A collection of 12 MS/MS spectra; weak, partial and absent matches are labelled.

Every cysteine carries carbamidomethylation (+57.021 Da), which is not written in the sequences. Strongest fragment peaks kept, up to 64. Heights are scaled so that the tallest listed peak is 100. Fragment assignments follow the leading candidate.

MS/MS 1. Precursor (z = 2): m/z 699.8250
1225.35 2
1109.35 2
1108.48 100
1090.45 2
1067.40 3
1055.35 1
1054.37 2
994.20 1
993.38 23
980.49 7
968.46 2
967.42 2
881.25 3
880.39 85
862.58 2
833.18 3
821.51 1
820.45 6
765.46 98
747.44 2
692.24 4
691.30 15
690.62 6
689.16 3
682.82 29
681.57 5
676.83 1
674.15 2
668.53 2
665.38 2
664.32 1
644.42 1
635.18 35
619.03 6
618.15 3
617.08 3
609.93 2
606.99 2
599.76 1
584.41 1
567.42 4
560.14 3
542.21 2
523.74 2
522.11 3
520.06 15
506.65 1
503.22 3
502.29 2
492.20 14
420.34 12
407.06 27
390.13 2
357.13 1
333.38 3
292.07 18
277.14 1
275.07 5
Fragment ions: nothing assigned
Best hit: unidentified

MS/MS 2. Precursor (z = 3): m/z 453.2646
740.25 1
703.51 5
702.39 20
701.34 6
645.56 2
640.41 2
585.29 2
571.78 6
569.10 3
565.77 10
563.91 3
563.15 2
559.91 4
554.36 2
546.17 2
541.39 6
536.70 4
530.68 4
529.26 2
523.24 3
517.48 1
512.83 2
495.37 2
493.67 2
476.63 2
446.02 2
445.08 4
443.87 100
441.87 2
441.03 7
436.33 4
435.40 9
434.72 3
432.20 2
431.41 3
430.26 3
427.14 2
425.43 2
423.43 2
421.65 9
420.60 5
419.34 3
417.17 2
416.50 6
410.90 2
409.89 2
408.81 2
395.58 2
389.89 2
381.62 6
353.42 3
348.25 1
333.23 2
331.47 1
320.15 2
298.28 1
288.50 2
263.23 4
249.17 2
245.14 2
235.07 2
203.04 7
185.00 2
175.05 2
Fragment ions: nothing assigned
Best hit: none found

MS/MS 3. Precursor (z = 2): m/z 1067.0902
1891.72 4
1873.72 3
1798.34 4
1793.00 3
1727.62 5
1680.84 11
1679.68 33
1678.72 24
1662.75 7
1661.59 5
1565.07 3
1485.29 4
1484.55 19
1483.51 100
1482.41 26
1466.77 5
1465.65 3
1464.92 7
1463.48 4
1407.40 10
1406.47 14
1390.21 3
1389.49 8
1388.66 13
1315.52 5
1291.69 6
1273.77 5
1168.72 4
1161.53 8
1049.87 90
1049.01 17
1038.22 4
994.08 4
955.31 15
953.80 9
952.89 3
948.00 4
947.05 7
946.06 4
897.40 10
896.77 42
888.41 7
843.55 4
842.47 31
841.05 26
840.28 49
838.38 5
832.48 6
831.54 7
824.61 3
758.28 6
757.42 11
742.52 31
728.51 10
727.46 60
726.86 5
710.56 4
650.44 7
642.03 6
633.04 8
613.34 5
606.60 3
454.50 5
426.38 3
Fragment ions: nothing assigned
Best hit: no confident match

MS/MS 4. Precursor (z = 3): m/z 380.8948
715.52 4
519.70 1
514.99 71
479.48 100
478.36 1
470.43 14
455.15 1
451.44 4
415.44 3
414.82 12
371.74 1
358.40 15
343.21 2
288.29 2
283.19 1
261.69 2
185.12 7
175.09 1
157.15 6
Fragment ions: nothing assigned
Best hit: unassigned

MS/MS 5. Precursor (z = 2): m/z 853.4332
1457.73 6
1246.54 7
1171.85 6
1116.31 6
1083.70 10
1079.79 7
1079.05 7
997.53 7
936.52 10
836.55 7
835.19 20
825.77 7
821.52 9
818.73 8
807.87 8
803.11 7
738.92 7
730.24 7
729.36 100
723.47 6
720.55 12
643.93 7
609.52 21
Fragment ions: 609.52 y5; 821.52 y7; 936.52 y8; 1083.70 y9; 1246.54 y10; 1457.73 y12; 729.36 y12 2+; 803.11 y13 2+; 720.55 y12-H2O 2+
Best hit: TFPNYFDVLSTFVR, confident
Formula: C82H116N18O22; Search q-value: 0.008

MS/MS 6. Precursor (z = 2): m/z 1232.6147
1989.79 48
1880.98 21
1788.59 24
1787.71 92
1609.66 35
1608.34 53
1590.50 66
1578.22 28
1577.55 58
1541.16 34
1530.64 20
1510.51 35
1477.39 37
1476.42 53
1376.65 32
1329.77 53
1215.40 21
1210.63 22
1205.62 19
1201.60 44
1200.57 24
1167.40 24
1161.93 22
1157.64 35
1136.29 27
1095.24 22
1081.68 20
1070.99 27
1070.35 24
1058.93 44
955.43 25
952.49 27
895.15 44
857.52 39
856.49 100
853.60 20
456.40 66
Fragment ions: 456.40 y4; 856.49 y8; 955.43 y9; 1070.35 y10; 1201.60 y11; 1329.77 y12; 1476.42 y13; 1577.55 y14; 1787.71 y16; 1058.93 y21 2+; 1376.65 b14-H2O; 857.52 y8 M+1; 1477.39 y13 M+1; 1788.59 y16 M+1
Best hit: EFAGAGGSPLTFQMDVPATMPIVK, probable
Formula: C111H174N26O33S2; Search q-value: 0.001

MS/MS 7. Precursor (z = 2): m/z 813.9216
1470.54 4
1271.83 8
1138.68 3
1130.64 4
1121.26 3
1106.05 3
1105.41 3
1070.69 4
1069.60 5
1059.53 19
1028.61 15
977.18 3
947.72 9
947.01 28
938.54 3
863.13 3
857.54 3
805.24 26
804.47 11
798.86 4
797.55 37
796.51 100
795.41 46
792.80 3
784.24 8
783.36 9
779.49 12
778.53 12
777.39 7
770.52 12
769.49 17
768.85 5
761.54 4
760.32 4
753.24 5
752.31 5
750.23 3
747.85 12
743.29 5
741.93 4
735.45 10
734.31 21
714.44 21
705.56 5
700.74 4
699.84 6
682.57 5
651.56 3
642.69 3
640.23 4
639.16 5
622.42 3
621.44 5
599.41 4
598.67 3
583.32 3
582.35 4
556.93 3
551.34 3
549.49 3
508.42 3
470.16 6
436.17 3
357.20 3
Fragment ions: nothing assigned
Best hit: unknown

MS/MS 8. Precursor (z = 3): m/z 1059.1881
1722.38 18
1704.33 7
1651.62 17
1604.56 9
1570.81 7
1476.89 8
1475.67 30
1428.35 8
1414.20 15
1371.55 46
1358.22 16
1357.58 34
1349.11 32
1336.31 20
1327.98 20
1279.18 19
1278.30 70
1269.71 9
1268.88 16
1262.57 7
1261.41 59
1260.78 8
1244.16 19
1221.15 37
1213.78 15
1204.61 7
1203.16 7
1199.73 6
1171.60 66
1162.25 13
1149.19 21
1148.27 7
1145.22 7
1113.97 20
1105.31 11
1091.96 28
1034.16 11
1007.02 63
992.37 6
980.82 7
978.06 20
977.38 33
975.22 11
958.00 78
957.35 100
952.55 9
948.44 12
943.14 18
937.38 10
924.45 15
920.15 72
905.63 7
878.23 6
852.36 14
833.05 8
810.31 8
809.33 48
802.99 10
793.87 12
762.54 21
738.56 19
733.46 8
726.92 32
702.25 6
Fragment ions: nothing assigned
Best hit: no reliable match

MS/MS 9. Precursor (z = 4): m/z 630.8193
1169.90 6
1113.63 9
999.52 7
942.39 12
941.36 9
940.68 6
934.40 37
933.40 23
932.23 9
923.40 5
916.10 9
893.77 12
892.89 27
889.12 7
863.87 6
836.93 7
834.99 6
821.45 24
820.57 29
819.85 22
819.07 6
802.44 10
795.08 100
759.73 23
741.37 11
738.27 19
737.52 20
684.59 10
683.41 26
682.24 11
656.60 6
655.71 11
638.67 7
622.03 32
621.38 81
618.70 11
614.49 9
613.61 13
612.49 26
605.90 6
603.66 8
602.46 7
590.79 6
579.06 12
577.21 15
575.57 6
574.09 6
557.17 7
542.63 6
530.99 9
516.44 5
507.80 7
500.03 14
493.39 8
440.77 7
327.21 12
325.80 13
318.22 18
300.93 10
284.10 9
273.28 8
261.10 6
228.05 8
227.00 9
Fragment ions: nothing assigned
Best hit: no peptide assigned

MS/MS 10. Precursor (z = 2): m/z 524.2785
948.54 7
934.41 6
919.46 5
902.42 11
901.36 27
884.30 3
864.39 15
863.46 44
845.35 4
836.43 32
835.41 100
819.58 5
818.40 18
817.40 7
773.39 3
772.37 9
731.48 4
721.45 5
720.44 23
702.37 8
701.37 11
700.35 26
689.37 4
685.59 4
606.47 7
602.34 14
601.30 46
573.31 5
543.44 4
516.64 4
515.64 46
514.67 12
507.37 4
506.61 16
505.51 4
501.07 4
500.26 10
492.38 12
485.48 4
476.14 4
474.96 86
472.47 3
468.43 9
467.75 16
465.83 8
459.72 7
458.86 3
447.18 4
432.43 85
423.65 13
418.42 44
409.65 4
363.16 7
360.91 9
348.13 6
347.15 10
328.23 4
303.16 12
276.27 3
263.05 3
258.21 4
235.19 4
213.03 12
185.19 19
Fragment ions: 276.27 y2; 347.15 y3; 606.47 y5; 720.44 y6; 360.91 y6 2+; 835.41 y7; 418.42 y7 2+; 948.54 y8; 213.03 b2; 328.23 b3; 573.31 b5; 772.37 b7; 901.36 b8; 258.21 y2-H2O; 817.40 y7-H2O; 818.40 y7-NH3; 465.83 y8-H2O 2+; 884.30 b8-NH3; 185.19 a2; 474.96 y8 2+ or y4; 515.64 precursor-H2O 2+; 721.45 y6 M+1; 773.39 b7 M+1; 819.58 y7-NH3 M+1; 836.43 y7 M+1; 902.42 b8 M+1
Best hit: VLDNMKAEK, confident
Formula: C44H78N12O15S; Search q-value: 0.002

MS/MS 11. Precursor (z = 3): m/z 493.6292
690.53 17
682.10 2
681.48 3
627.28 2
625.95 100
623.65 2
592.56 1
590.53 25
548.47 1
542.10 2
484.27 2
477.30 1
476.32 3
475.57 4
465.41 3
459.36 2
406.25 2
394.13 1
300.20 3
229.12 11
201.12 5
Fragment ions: 542.10 y10 2+; 590.53 y11 2+; 625.95 y12 2+; 690.53 y13 2+; 229.12 b2; 300.20 b3; 681.48 y13-H2O 2+; 201.12 a2
Best hit: VEAPGAFALHLLLK, probable
Formula: C71H115N17O17; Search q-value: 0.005

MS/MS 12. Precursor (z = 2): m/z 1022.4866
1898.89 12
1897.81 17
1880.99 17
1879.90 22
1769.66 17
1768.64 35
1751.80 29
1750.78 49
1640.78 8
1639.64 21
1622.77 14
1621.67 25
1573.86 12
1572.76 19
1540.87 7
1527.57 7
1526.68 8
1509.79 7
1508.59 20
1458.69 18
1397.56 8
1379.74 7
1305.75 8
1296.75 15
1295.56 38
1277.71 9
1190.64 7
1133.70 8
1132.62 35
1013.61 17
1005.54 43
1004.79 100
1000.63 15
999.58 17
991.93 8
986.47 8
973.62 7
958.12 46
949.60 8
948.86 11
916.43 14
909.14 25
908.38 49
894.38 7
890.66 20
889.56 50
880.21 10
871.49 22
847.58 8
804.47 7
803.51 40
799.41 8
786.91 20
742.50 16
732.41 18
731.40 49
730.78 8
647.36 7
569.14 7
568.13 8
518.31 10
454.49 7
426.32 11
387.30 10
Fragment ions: 518.31 y4; 647.36 y5; 803.51 y6; 916.43 y7; 1132.62 y9; 1295.56 y10; 1458.69 y11; 1572.76 y12; 786.91 y12 2+; 880.21 y13 2+; 908.38 y14 2+; 958.12 y15 2+; 1397.56 b11; 1526.68 b12; 1639.64 b13; 1768.64 b14; 1897.81 b15; 387.30 y3-H2O; 999.58 y8-H2O; 1277.71 y10-H2O; 568.13 b5-H2O; 731.40 b6-H2O; 894.38 b7-H2O; 1379.74 b11-H2O; 1508.59 b12-H2O; 1621.67 b13-H2O; 1750.78 b14-H2O; 1879.90 b15-H2O; 1013.61 precursor-H2O 2+; 804.47 y6 M+1; 1133.70 y9 M+1; 1296.75 y10 M+1; 1527.57 b12 M+1; 1573.86 y12 M+1; 1640.78 b13 M+1; 1769.66 b14 M+1; 1880.99 b15-H2O M+1; 1898.89 b15 M+1
Best hit: EVGWNYYDTIRELEEK, confident
Formula: C92H134N22O31; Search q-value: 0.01

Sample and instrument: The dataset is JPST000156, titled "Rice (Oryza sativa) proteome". The biological source of the sample is Oryza sativa. Protease used: trypsin. Acquired on LTQ Orbitrap. Fragment masses are of low resolution, good to about 0.5 m/z.